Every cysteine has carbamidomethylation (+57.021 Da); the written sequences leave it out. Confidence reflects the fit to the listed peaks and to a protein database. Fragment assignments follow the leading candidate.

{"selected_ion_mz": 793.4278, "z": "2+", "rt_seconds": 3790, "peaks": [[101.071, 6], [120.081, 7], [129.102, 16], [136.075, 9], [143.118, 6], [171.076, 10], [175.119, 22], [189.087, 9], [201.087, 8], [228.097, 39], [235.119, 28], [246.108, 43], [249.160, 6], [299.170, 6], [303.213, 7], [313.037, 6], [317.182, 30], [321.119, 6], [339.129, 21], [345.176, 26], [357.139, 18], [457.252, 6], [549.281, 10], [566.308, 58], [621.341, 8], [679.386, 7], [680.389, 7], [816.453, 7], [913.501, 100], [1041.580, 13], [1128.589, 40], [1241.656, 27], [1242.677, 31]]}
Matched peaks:
* 913.501 = y(7)
* 566.308 = y(4)
* 246.108 = b(3)
* 1128.589 = y(9)
* 228.097 = b(3)-H2O
* 317.182 = a(4)
* 235.119 = internal PH
* 345.176 = b(4)
* 175.119 = y(1)
* 549.281 = y(4)-NH3
* 171.076 = b(2)-H2O
* 189.087 = b(2)
* 621.341 = y(10)++
* 120.081 = immonium F
* 816.453 = y(6)
* 679.386 = y(5)
* 101.071 = immonium Q
* 457.252 = y(7)++
Rank 1: TSGVLSQPHLPFFR
Confidence in the match: 99%
PTMs: none; Theoretical neutral mass: 1584.8413 Da; Precursor error: -0.1 ppm; Share of listed intensity explained: 71%; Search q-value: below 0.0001; Source protein: Dual specificity mitogen-activated protein kinase kinase 7 (MAP2K7, O14733); Residues: 406-419; Precursor neutral mass: 1584.841 Da; Order not shown by the fragments: T1-S2, S6-Q7, P11-F13

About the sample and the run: Organism(s): Homo sapiens. Proteins were digested with trypsin. The instrument in this experiment was Q Exactive; ions were fragmented by HCD.